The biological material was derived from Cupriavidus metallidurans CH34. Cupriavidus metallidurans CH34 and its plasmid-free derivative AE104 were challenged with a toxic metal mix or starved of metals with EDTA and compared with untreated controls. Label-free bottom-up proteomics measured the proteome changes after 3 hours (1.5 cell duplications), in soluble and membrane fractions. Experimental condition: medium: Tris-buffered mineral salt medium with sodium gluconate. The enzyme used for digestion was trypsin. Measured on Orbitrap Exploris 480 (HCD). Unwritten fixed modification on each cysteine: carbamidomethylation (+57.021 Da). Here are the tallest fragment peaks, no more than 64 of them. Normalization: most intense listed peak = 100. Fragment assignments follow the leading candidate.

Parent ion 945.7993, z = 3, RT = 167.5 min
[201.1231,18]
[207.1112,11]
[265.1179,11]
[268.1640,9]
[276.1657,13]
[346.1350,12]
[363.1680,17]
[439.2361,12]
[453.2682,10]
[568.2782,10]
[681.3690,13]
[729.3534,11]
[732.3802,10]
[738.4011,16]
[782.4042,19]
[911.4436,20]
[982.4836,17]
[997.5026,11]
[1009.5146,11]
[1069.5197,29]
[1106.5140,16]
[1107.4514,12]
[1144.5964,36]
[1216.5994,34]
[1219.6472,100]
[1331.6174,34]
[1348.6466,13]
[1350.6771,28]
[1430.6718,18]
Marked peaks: 201.1231 -> internal-LS | 265.1179 -> a2 | 276.1657 -> y2 | 346.1350 -> b3-H2O | 363.1680 -> internal-SFQ | 439.2361 -> y3 | 568.2782 -> y4 | 681.3690 -> y5 | 782.4042 -> y6 | 911.4436 -> y7 | 982.4836 -> y8 | 1069.5197 -> y9 | 1216.5994 -> y10 | 1331.6174 -> y11 | 1430.6718 -> y12
First choice: EYANPELLSFQLVDFSAETLEYTR [fairly confident]
Modifications: none
Molecular formula: C129H191N29O43
Calculated monoisotopic mass: 2834.3651 Da
Mass error: +3.9 ppm
Share of listed intensity explained: 48%
Backbone bonds with an ion: 11 of 23
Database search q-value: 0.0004
Source protein: Enzyme required for production of the extracellular factor (EF) 3-hydroxypalmitic acid methyl ester (3-OH PAME) (phcB, Q1LJ51)
Residues: 331-354
Species: Cupriavidus metallidurans
Observed mass: 2834.376 Da
Order not fixed by the main ion series: E1-L12, T23-R24